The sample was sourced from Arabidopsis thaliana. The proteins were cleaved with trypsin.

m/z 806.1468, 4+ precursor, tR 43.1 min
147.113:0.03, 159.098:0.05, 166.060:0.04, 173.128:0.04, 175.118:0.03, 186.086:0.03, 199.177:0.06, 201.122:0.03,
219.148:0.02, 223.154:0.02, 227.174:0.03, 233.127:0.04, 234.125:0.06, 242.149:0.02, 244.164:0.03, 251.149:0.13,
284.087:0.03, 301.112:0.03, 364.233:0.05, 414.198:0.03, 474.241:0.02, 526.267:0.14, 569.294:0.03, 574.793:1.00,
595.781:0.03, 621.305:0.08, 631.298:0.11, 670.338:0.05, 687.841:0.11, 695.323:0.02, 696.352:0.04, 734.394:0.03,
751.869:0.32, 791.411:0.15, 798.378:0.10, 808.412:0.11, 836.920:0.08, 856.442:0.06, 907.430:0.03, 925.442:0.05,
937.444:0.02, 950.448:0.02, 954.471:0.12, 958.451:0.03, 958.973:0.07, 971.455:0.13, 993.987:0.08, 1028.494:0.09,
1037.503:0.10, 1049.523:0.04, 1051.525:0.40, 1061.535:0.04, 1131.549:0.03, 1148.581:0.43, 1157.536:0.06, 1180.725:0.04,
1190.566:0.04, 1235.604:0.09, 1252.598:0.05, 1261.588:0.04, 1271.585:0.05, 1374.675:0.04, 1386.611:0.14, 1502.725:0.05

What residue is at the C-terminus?
That is arginine (R).

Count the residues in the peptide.
The peptide is 29 residues long.

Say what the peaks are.
175.118: y1, 474.241: y4, 621.305: y5, 734.394: y6, 791.411: y7, 954.471: y8, 1051.525: y9, 526.267: y9^2+, 1148.581: y10, 574.793: y10^2+, 1235.604: y11, 251.149: b2, 364.233: b3, 925.442: b8, 1190.566: b10, 595.781: b10^2+, 1261.588: b11, 631.298: b11^2+, 1374.675: b12, 687.841: b12^2+, 1502.725: b13, 751.869: b13^2+, 808.412: b14^2+, 836.920: b15^2+, 958.451: b17^2+, 993.987: b18^2+, 1037.503: b19^2+, 937.444: y8-NH3, 1131.549: y10-NH3, 907.430: b8-H2O, 1028.494: b19-H2O^2+, 223.154: a2, 173.128: int TV-CO, 186.086: int GQ, 201.122: int TV, 242.149: int LQ, 301.112: int GQD, 414.198: int LGQD

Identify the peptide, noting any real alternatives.
1. IHLDDMTVHQALQLGQDASPPYGIFNGQR	firm, 99%

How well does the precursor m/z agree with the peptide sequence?
The theoretical value, m/z 806.1504, yields a relative error of -4.4 ppm.